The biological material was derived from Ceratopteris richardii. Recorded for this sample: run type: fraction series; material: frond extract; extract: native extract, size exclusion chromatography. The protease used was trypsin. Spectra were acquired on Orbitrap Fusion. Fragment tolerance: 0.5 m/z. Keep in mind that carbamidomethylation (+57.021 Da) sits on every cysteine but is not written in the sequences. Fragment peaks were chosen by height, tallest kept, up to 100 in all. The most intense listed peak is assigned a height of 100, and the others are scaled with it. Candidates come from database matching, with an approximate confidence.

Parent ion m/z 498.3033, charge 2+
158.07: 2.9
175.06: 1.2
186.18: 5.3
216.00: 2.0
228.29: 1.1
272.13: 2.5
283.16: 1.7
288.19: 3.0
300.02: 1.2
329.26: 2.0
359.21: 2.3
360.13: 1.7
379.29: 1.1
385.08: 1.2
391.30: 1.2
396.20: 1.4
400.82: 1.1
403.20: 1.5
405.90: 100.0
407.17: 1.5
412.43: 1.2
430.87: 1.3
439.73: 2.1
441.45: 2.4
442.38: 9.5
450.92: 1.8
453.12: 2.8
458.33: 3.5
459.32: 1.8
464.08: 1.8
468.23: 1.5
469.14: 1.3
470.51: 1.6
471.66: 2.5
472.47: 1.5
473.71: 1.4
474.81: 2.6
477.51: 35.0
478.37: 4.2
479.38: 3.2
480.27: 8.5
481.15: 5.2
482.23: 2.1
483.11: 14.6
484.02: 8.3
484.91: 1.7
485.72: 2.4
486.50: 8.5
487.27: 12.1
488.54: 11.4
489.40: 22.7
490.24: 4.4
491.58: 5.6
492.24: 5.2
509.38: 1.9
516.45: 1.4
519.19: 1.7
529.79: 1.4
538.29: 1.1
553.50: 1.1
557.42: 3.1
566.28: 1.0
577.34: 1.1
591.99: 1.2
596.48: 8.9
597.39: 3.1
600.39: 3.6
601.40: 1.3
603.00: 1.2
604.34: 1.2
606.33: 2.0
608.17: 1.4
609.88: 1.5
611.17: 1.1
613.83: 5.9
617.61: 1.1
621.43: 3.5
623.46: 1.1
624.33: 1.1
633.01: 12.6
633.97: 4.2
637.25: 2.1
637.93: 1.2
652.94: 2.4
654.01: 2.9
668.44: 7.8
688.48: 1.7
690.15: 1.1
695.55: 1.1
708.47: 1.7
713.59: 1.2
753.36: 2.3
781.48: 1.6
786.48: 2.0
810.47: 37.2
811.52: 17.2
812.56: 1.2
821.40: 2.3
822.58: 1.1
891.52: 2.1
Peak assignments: 405.90: y_7++, 810.47: y_7, 489.40: p-H2O++, 811.52: y_7 isotope, 487.27: y_4, 186.18: b_2, 492.24: b_5-NH3, 600.39: y_5, 288.19: y_2, 441.45: y_8++, 821.40: b_8, 359.21: y_3, 637.25: b_6, 601.40: y_5 isotope, 822.58: b_8 isotope
Possible identities:
#1 NAPILQAIR [0.99]
PTMs: none
Calculated mass: 994.5924 Da
Measured neutral mass: 994.592 Da
Order not fixed by the main ion series: P3-I4